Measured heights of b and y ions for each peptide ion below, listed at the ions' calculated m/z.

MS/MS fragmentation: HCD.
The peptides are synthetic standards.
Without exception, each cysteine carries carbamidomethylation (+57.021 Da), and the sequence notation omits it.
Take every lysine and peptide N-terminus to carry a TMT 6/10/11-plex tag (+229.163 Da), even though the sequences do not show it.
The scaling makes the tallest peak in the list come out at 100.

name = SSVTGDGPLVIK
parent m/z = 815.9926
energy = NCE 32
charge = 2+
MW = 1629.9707
mz, I(rel), label
317.202, 14, b1
376.276, 53, y1
404.234, 18, b2
489.360, 41, y2
503.303, 27, b3
588.428, 17, y3
604.350, 17, b4
661.372, 7, b5
701.512, 2, y4
776.399, 100, b6
798.565, 13, y5
833.420, 20, b7
855.586, 91, y6
930.473, 2, b8
970.613, 6, y7
1027.635, 14, y8
1043.557, 19, b9
1128.683, 22, y9
1142.625, 28, b10
1227.751, 6, y10
1255.710, 17, b11
1314.783, 8, y11

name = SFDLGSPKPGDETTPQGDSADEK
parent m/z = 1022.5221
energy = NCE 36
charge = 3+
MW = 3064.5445
mz, I(rel), label
317.202, 9, b1
376.276, 36, y1
464.271, 5, b2
505.318, 59, y2
579.298, 75, b3
588.291, 25, y9(2+)
620.345, 18, y3
645.877, 80, b8(2+)
691.382, 8, y4
692.382, 15, b4
722.914, 5, b10(2+)
749.403, 16, b5
778.414, 46, y5
780.427, 100, b11(2+)
836.435, 22, b6
844.948, 25, b12(2+)
893.441, 8, y6
895.472, 31, b13(2+)
945.996, 49, b14(2+)
950.463, 31, y7
1058.552, 8, b16(2+)
1115.566, 33, y17(2+)
1144.576, 21, b18(2+)
1175.574, 81, y9
1187.592, 6, y19(2+)
1223.611, 8, b20(2+)
1244.134, 23, y20(2+)
1281.124, 19, b21(2+)
1290.746, 17, b8
1345.645, 6, b22(2+)
1506.712, 23, y12
1775.813, 18, y15

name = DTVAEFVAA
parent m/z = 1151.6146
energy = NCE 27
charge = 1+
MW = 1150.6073
mz, I(rel), label
345.197, 7, b1
446.245, 10, b2
545.313, 26, b3
616.350, 28, b4
745.393, 63, b5
892.461, 80, b6
991.530, 100, b7
1062.567, 52, b8

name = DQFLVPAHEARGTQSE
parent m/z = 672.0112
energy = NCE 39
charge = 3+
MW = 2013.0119
mz, I(rel), label
148.060, 8, y1
235.092, 6, y2
345.197, 22, b1
473.256, 73, b2
507.734, 11, y9(2+)
543.252, 1, y10(2+)
591.779, 3, y11(2+)
620.324, 100, b3
677.321, 2, y6
733.408, 52, b4
748.358, 17, y7
832.477, 15, b5
877.401, 16, y8
1000.567, 2, b7
1014.460, 8, y9
1085.497, 7, y10
1182.550, 20, y11

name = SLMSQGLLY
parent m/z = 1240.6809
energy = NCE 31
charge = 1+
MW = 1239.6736
mz, I(rel), label
317.202, 17, b1
430.286, 36, b2
561.327, 48, b3
648.359, 33, b4
776.417, 42, b5
833.439, 86, b6
946.523, 100, b7
1059.607, 52, b8

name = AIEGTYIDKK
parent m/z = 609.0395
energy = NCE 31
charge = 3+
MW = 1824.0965
mz, I(rel), label
301.207, 18, b1
367.270, 100, y2(2+)
376.276, 11, y1
414.291, 14, b2
424.784, 8, y3(2+)
481.326, 7, y4(2+)
543.334, 12, b3
562.858, 5, y5(2+)
600.355, 7, b4
613.381, 4, y6(2+)
641.892, 23, y7(2+)
701.403, 5, b5
706.414, 14, y8(2+)
725.421, 5, b9(2+)
733.534, 6, y2
762.956, 13, y9(2+)
848.561, 4, y3
864.466, 5, b6
1092.578, 14, b8

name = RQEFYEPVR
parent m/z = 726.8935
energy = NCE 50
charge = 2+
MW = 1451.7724
mz, I(rel), label
175.119, 100, y1
274.187, 5, y2
371.240, 34, y3
386.271, 23, b1
395.724, 7, b4(2+)
470.232, 1, y7(2+)
477.256, 3, b5(2+)
500.283, 2, y4
514.330, 4, b2
541.777, 2, b6(2+)
590.303, 1, b7(2+)
643.372, 15, b3
663.346, 3, y5
790.441, 8, b4
810.414, 5, y6
939.457, 2, y7
953.504, 4, b5
1067.516, 2, y8
1082.547, 2, b6